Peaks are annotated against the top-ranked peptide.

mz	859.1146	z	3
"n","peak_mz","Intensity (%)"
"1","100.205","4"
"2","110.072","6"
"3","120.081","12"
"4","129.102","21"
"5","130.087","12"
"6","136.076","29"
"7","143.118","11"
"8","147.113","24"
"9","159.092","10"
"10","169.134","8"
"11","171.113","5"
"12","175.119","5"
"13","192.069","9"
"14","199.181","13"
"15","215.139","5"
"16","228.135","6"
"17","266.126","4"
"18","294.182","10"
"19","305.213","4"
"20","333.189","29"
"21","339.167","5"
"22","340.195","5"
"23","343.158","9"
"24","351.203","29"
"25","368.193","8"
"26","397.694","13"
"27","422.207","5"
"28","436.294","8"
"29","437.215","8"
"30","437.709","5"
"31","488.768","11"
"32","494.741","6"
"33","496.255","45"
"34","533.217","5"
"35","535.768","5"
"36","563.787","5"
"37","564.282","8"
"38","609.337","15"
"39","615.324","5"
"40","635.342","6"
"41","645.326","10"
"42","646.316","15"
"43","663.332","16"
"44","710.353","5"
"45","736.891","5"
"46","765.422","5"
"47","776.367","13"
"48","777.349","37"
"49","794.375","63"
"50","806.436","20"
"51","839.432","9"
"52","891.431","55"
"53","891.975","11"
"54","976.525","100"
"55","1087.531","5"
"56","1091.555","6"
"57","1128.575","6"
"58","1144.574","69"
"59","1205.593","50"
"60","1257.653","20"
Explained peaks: 976.53 (y8), 1144.57 (b10), 794.38 (b6), 891.43 (b7), 1205.59 (y10), 496.26 (y3), 777.35 (b6-17), 351.20 (int PPVG), 136.08 (imm. Y), 333.19 (y2), 147.11 (y1), 129.10 (y1-18), 1257.65 (b11), 663.33 (b5), 609.34 (y4), 646.32 (b5-17), 776.37 (b6-18), 397.69 (b6^2), 120.08 (imm. F), 130.09 (y1-17), 143.12 (int GL-28), 488.77 (y8^2), 159.09 (imm. W), 294.18 (int PPV), 645.33 (b5-18), 343.16 (int LND), 437.22 (b7-18^2), 368.19 (int PNGV), 564.28 (b10-17^2), 494.74 (b8^2), 1091.56 (y9), 635.34 (a5), 228.14 (int LN), 110.07 (imm. H), 437.71 (b7-17^2), 765.42 (y6), 533.22 (b4-17), 1087.53 (b9), 563.79 (b10-18^2), 535.77 (b9-17^2), 171.11 (int GL), 266.13 (b2)
Shortlist: {"QHFHIMPPVGLLNDPNGVIYWK": "99%"}
Error: +0.5 ppm; Share of listed intensity explained: 86%; Bond coverage: 16 of 21; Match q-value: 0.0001; Source protein: Sucrose-6-phosphate hydrolase (sacA, P07819); Position in protein: 30-51; Organism: Bacillus subtilis; Order not fixed by the main ion series: Q1-H2, F3-I5, P15-N16, G17-V18

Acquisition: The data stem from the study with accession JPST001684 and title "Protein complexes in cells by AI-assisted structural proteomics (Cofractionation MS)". The analysed material came from Bacillus subtilis subsp. subtilis str. 168. Conditions of this sample: strain: 168. Peptides were produced with trypsin as the protease. MS/MS acquired on Q Exactive.